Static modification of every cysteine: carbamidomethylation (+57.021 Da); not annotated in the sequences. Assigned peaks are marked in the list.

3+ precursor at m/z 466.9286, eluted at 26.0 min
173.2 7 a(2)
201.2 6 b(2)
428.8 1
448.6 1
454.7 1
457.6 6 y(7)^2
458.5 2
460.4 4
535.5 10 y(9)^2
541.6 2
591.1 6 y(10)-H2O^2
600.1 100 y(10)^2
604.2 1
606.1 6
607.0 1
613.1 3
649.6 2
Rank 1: TVEGVLIVHEHR[Label:13C(6)15N(4)]
Confidence: 0.80
Competing matches: none close
Measured neutral mass: 1397.764 Da

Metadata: Sample: Homo sapiens. The digest was prepared with trypsin. Acquisition details: instrument LTQ Orbitrap Velos, fragmentation CID. Low-resolution MS/MS; allow 0.5 m/z on fragment masses.